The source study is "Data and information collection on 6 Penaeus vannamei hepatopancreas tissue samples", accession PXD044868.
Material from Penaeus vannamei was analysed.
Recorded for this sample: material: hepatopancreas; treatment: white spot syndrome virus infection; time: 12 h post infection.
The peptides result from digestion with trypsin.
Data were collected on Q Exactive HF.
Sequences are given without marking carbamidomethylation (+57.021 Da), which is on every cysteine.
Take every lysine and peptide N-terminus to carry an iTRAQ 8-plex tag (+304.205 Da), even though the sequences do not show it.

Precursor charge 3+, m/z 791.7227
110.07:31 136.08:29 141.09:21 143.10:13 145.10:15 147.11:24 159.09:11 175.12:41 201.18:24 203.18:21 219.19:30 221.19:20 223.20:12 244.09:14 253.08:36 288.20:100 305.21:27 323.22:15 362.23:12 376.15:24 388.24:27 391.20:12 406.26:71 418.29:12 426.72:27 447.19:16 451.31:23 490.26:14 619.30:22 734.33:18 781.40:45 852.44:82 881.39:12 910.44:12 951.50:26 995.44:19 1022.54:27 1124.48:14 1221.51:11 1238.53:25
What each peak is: 175.12 y1 +R, 288.20 y2 +I, 490.26 y4 +SD, 619.30 y5 +E, 734.33 y6 +D, 881.39 y7 +F, 995.44 y8 +N, 1124.48 y9 +E, 1238.53 y10 +N, 406.26 b1 +T, 781.40 b4 +PYD, 852.44 b5 +A, 951.50 b6 +V, 1022.54 b7 +A, 244.09 int. NE, 376.15 int. PYD, 447.19 int. PYDA, 136.08 immonium Y
Best hit: TPYDAVALNENFDESDIR [99%]
Elemental formula: C96[13C]7H157N26[15N]O37
Calculated monoisotopic mass: 2372.1439 Da
Mass error: +1.0 ppm
Share of listed intensity explained: 58%
Protein: VWFA domain-containing protein (C7M84_015310, A0A423SR26)
Residues: 80-97
Measured neutral mass: 2372.146 Da